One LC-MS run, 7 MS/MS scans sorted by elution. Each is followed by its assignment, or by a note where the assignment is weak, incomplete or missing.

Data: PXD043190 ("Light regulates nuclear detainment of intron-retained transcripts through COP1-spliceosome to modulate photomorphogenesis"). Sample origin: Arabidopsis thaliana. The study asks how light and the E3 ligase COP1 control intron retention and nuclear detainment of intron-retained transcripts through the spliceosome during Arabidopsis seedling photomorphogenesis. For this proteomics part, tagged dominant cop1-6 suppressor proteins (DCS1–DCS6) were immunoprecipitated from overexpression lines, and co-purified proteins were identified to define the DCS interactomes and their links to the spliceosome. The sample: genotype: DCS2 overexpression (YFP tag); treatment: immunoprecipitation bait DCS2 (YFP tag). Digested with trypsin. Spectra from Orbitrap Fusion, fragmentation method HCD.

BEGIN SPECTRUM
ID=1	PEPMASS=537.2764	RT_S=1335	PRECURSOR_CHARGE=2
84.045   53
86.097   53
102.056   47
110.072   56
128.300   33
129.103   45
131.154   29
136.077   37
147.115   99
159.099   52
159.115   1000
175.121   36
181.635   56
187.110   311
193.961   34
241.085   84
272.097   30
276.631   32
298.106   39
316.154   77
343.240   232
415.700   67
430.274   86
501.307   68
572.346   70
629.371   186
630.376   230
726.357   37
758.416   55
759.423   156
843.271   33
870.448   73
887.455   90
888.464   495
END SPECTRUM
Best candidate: SVEEGAASPVK (0.99)
Theoretical neutral mass: 1072.5401 Da | Error: -1.7 ppm
Matched peaks:
| m/z | ion |
|---|---|
| 84.045 | imm. E-H2O |
| 102.056 | imm. E |
| 129.103 | y1-H2O |
| 147.115 | y1 |
| 159.115 | a2 |
| 187.110 | b2 |
| 316.154 | b3 |
| 343.240 | y3 |
| 430.274 | y4 |
| 501.307 | y5 |
| 572.346 | y6 |
| 629.371 | y7 |
| 758.416 | y8 |
| 887.455 | y9 |

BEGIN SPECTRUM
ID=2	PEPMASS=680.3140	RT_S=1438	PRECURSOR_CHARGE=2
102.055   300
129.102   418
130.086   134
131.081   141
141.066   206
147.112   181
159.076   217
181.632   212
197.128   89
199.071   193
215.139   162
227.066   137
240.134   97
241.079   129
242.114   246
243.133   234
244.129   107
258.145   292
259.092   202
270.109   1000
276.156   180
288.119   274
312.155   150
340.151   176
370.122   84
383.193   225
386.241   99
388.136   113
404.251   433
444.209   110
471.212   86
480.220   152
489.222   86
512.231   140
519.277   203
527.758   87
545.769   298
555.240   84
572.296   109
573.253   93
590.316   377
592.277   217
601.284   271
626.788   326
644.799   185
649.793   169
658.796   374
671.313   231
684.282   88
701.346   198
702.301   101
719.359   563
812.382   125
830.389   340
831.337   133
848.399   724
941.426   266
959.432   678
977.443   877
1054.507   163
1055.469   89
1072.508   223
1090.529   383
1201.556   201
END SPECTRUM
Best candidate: ASE(-18.01)LEEEADKEK (0.70) / ASELE(-18.01)EEADKEK (0.15) / another sequence or form (0.15)
Localization is not certain.
Matched peaks for the first candidate:
| m/z | ion |
|---|---|
| 102.055 | imm. E |
| 129.102 | y1-H2O |
| 130.086 | y1-NH3 |
| 131.081 | a2 |
| 141.066 | b2-H2O |
| 147.112 | y1 |
| 159.076 | b2 |
| 199.071 | int SE(-18.01) |
| 215.139 | int LE-CO |
| 242.114 | a3 |
| 243.133 | int LE |
| 244.129 | int DK |
| 258.145 | y2-H2O |
| 259.092 | int EE |
| 270.109 | b3 |
| 276.156 | y2 |
| 312.155 | int SE(-18.01)L |
| 370.122 | int EEE-H2O |
| 383.193 | b4 |
| 386.241 | y3-H2O |
| 388.136 | int EEE |
| 404.251 | y3 |
| 444.209 | int EADK |
| 480.220 | y8-H2O^2 |
| 489.222 | y8^2 |
| 512.231 | b5 |
| 519.277 | y4 |
| 545.769 | y9^2 |
| 590.316 | y5 |
| 592.277 | y10-H2O^2 |
| 601.284 | y10^2 |
| 644.799 | y11^2 |
| 671.313 | parent-H2O^2 |
| 701.346 | y6-H2O |
| 719.359 | y6 |
| 830.389 | y7-H2O |
| 848.399 | y7 |
| 959.432 | y8-H2O |
| 977.443 | y8 |
| 1072.508 | y9-H2O |
| 1090.529 | y9 |
| 1201.556 | y10 |

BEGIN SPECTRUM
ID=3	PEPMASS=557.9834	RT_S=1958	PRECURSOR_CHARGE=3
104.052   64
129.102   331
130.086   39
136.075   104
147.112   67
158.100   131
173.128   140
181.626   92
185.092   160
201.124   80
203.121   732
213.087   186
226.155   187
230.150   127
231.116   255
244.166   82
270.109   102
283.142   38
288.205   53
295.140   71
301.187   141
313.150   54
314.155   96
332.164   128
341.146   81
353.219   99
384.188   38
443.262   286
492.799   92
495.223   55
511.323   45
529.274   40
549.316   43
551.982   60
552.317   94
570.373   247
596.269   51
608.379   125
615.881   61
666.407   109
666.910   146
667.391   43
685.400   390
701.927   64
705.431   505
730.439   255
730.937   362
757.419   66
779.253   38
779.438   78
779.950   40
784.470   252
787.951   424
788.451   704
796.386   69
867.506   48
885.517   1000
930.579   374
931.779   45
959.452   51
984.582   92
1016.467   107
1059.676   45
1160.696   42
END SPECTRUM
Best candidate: PDGATATKPKPPPIGPK (0.99)
Theoretical neutral mass: 1670.9356 Da | Error: -4.3 ppm
Matched peaks:
| m/z | ion |
|---|---|
| 129.102 | y1-H2O |
| 130.086 | y1-NH3 |
| 147.112 | y1 |
| 185.092 | a2 |
| 213.087 | b2 |
| 226.155 | y2-H2O |
| 244.166 | y2 |
| 270.109 | b3 |
| 301.187 | y3 |
| 313.150 | a4 |
| 341.146 | b4 |
| 353.219 | y7^2 |
| 495.223 | b6-H2O |
| 511.323 | y5 |
| 551.982 | parent-H2O^3 |
| 552.317 | parent-NH3^3 |
| 596.269 | b7-H2O |
| 608.379 | y6 |
| 615.881 | y12^2 |
| 666.407 | y13^2 |
| 666.910 | y13^2 M+1 |
| 701.927 | y14^2 |
| 705.431 | y7 |
| 730.439 | y15^2 |
| 730.937 | y15^2 M+1 |
| 779.438 | y16-NH3^2 |
| 787.951 | y16^2 |
| 788.451 | y16^2 M+1 |
| 930.579 | y9 |

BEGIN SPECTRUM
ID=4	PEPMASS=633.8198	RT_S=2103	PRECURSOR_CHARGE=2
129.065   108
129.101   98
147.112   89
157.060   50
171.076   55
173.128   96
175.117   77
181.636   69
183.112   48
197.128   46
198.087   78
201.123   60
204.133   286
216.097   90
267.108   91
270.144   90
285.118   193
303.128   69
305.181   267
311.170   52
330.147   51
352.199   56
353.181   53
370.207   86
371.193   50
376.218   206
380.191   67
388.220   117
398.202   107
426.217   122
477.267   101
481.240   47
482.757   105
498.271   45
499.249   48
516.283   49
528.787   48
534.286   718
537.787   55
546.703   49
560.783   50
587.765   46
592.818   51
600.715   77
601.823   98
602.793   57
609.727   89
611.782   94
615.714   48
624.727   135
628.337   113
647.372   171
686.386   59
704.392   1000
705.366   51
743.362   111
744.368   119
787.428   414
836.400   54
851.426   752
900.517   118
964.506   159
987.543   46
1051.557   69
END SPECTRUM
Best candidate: AGSSLM(+15.99)GIGTATGK (0.99)
Theoretical neutral mass: 1265.6286 Da | Error: -2.8 ppm
Matched peaks:
| m/z | ion |
|---|---|
| 129.065 | b2 |
| 129.101 | y1-H2O |
| 147.112 | y1 |
| 173.128 | int SL-CO |
| 183.112 | int SL-H2O |
| 198.087 | b3-H2O |
| 201.123 | int SL |
| 204.133 | y2 |
| 216.097 | b3 |
| 285.118 | b4-H2O |
| 303.128 | b4 |
| 305.181 | y3 |
| 376.218 | y4 |
| 398.202 | b5-H2O |
| 426.217 | y9^2 |
| 477.267 | y5 |
| 482.757 | y10^2 |
| 499.249 | b6-CH4SO |
| 534.286 | y6 |
| 560.783 | y12-H2O^2 |
| 601.823 | parent-CH4SO^2 |
| 647.372 | y7 |
| 686.386 | y8-H2O |
| 704.392 | y8 |
| 787.428 | y9-CH4SO |
| 851.426 | y9 |
| 900.517 | y10-CH4SO |
| 964.506 | y10 |
| 987.543 | y11-CH4SO |

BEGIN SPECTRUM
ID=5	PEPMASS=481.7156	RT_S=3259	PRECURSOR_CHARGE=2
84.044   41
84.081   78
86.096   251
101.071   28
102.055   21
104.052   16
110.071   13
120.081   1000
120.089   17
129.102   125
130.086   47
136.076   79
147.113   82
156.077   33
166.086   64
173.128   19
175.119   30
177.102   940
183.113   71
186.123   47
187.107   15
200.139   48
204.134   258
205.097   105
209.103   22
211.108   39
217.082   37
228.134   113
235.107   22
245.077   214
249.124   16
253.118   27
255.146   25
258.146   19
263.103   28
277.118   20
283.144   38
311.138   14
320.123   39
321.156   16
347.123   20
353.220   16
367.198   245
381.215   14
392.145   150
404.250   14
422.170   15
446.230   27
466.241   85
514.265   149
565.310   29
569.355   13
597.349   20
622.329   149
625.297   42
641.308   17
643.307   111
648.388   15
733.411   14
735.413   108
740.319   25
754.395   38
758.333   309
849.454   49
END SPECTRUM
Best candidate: GFDEFYGK (0.99)
Theoretical neutral mass: 961.4181 Da | Error: -1.6 ppm
Matched peaks:
| m/z | ion |
|---|---|
| 84.044 | imm. E-H2O |
| 84.081 | imm. K-NH3 |
| 102.055 | imm. E |
| 120.081 | imm. F |
| 129.102 | y1-H2O |
| 130.086 | y1-NH3 |
| 136.076 | imm. Y |
| 147.113 | y1 |
| 177.102 | a2 |
| 186.123 | y2-H2O |
| 187.107 | y2-NH3 |
| 204.134 | y2 |
| 205.097 | b2 |
| 217.082 | int DE-CO |
| 235.107 | int FD-CO |
| 245.077 | int DE |
| 249.124 | y4-NH3^2 |
| 263.103 | int FD |
| 277.118 | int EF |
| 283.144 | int FY-CO |
| 311.138 | int FY |
| 320.123 | b3 |
| 367.198 | y3 |
| 392.145 | int FDE |
| 514.265 | y4 |
| 625.297 | y5-H2O |
| 643.307 | y5 |
| 740.319 | y6-H2O |
| 758.333 | y6 |

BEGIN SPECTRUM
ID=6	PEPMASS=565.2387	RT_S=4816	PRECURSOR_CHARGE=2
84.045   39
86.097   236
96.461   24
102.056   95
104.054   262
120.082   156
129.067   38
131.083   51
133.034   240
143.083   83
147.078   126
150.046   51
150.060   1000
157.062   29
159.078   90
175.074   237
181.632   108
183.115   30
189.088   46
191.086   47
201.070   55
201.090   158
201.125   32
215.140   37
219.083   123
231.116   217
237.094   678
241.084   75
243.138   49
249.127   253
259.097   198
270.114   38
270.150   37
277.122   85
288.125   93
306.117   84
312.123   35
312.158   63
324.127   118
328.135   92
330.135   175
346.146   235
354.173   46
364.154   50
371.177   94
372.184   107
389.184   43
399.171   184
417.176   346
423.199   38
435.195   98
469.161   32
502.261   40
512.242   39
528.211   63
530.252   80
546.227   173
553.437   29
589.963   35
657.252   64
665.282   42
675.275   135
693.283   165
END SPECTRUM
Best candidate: EFSAEEISSM (0.99)
Theoretical neutral mass: 1128.4645 Da | Error: -1.5 ppm
Matched peaks:
| m/z | ion |
|---|---|
| 84.045 | imm. E-H2O |
| 86.097 | imm. L/I |
| 102.056 | a1 |
| 104.054 | imm. M |
| 120.082 | imm. F |
| 131.083 | int SA-CO |
| 147.078 | int SS-CO |
| 150.060 | y1 |
| 157.062 | int SS-H2O |
| 159.078 | int SA |
| 175.074 | int SS |
| 183.115 | int IS-H2O |
| 201.090 | int AE |
| 201.125 | int IS |
| 215.140 | int EI-CO |
| 219.083 | y2-H2O |
| 237.094 | y2 |
| 241.084 | int EE-H2O |
| 243.138 | int EI |
| 249.127 | a2 |
| 259.097 | int EE |
| 270.114 | int SAE-H2O |
| 277.122 | b2 |
| 288.125 | int SAE |
| 306.117 | y3-H2O |
| 312.123 | int AEE-H2O |
| 324.127 | y3 |
| 330.135 | int AEE |
| 346.146 | b3-H2O |
| 354.173 | int EEI-H2O |
| 364.154 | b3 |
| 372.184 | int EEI |
| 435.195 | b4 |
| 546.227 | b5-H2O |
| 675.275 | b6-H2O |
| 693.283 | b6 |

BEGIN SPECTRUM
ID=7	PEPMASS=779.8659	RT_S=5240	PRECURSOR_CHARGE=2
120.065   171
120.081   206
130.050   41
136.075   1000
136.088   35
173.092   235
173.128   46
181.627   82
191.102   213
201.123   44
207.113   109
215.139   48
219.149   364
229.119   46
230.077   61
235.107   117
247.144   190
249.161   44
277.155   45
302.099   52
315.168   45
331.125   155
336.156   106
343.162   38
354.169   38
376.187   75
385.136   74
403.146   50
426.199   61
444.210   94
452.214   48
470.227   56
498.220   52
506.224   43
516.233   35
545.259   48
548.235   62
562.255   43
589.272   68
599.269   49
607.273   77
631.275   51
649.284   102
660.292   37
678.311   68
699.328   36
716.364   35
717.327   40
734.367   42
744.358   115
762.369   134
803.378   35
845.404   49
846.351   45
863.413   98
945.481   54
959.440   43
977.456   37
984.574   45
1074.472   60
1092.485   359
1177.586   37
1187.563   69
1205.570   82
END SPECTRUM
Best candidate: FVEGDTITGGDLYAT (0.99)
Theoretical neutral mass: 1557.7199 Da | Error: -1.7 ppm
Matched peaks:
| m/z | ion |
|---|---|
| 120.065 | y1 |
| 120.081 | imm. F |
| 136.075 | imm. Y |
| 173.092 | y2-H2O |
| 191.102 | y2 |
| 201.123 | int VE-CO |
| 207.113 | int YA-CO |
| 215.139 | int TI |
| 219.149 | a2 |
| 229.119 | int VE |
| 230.077 | int GGD |
| 235.107 | int YA |
| 247.144 | b2 |
| 249.161 | int LY-CO |
| 277.155 | int LY |
| 302.099 | int EGD |
| 331.125 | int TGGD |
| 336.156 | y3-H2O |
| 343.162 | int GGDL |
| 354.169 | y3 |
| 376.187 | b3 |
| 403.146 | int EGDT |
| 548.235 | b5 |
| 631.275 | b6-H2O |
| 649.284 | b6 |
| 678.311 | y7-H2O |
| 734.367 | a7 |
| 744.358 | b7-H2O |
| 762.369 | b7 |
| 845.404 | b8-H2O |
| 863.413 | b8 |
| 959.440 | b10-H2O |
| 977.456 | b10 |
| 1074.472 | b11-H2O |
| 1092.485 | b11 |
| 1187.563 | b12-H2O |
| 1205.570 | b12 |